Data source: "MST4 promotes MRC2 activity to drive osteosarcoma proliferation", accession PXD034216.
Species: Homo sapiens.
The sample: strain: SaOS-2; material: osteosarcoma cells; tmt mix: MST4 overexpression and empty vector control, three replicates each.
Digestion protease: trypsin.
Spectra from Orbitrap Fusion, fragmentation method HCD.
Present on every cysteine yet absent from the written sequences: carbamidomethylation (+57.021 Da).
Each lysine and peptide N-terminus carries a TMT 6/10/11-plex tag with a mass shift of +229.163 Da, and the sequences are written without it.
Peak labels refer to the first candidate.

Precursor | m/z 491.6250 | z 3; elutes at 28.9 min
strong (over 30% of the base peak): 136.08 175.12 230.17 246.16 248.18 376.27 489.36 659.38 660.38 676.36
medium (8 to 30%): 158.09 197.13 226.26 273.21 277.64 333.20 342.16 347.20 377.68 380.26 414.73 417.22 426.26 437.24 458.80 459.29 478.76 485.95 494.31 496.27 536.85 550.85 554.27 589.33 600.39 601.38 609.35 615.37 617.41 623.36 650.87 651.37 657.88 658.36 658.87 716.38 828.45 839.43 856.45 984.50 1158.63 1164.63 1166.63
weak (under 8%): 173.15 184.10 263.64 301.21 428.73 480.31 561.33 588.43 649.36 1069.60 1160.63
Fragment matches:
mz,ion
376.27,y1
489.36,y2
617.41,y3
347.20,b4++
856.45,b5
428.73,b5++
984.50,b6
600.39,y3-NH3
1069.60,y7-H2O
426.26,b2-NH3
589.33,b3-NH3
676.36,b4-NH3
839.43,b5-NH3
828.45,a5
485.95,p-NH3+++
136.08,imm Y
230.17,cleaved tag
Rank 1: RGYSYQIK
Reliability: confident, 99%
Other possibilities: none found
PTMs: only the fixed ones
Elemental formula: C62[13C]8H111N15[15N]2O17
Theoretical neutral mass: 1471.8553 Da
Intensity explained: 39%
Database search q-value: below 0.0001
Precursor neutral mass: 1471.853 Da
Order taken from the database: R1-S4